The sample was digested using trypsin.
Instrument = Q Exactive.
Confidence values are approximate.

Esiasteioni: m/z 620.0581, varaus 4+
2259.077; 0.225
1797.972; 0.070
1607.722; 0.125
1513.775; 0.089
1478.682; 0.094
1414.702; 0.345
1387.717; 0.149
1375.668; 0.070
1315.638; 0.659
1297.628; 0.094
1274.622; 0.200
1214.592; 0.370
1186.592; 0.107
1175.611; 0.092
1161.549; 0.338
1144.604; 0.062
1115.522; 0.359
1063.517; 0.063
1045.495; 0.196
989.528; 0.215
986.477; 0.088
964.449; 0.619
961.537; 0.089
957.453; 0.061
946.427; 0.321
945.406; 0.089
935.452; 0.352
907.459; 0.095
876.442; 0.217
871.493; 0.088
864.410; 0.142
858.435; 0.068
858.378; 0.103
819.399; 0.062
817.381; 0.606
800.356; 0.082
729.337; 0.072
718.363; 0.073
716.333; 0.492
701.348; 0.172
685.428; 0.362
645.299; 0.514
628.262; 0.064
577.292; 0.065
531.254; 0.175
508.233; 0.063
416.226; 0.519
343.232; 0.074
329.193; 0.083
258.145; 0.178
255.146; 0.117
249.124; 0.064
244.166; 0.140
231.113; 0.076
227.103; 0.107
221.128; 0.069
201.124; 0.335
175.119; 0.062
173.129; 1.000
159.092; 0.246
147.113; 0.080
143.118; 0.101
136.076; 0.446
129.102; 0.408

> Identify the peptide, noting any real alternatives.
SLGISPFHEFAEVVFTANDSGPR
Certainty: 99%

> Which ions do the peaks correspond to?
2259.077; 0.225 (y21-H2O)
1797.972; 0.070 (?)
1607.722; 0.125 (?)
1513.775; 0.089 (b14)
1478.682; 0.094 (?)
1414.702; 0.345 (b13)
1387.717; 0.149 (?)
1375.668; 0.070 (?)
1315.638; 0.659 (b12)
1297.628; 0.094 (b12-H2O)
1274.622; 0.200 (?)
1214.592; 0.370 (?)
1186.592; 0.107 (b11)
1175.611; 0.092 (?)
1161.549; 0.338 (?)
1144.604; 0.062 (?)
1115.522; 0.359 (?)
1063.517; 0.063 (y10)
1045.495; 0.196 (?)
989.528; 0.215 (?)
986.477; 0.088 (?)
964.449; 0.619 (y9)
961.537; 0.089 (?)
957.453; 0.061 (?)
946.427; 0.321 (?)
945.406; 0.089 (?)
935.452; 0.352 (?)
907.459; 0.095 (?)
876.442; 0.217 (?)
871.493; 0.088 (?)
864.410; 0.142 (?)
858.435; 0.068 (?)
858.378; 0.103 (?)
819.399; 0.062 (?)
817.381; 0.606 (y8)
800.356; 0.082 (y8-NH3)
729.337; 0.072 (int. PFHEFA)
718.363; 0.073 (?)
716.333; 0.492 (y7)
701.348; 0.172 (?)
685.428; 0.362 (?)
645.299; 0.514 (y6)
628.262; 0.064 (?)
577.292; 0.065 (?)
531.254; 0.175 (y5)
508.233; 0.063 (?)
416.226; 0.519 (y4)
343.232; 0.074 (?)
329.193; 0.083 (y3)
258.145; 0.178 (b3)
255.146; 0.117 (y2-NH3)
249.124; 0.064 (int. FT)
244.166; 0.140 (?)
231.113; 0.076 (int. FT-H2O)
227.103; 0.107 (?)
221.128; 0.069 (int. FT-CO)
201.124; 0.335 (b2)
175.119; 0.062 (y1)
173.129; 1.000 (a2)
159.092; 0.246 (?)
147.113; 0.080 (?)
143.118; 0.101 (?)
136.076; 0.446 (?)
129.102; 0.408 (?)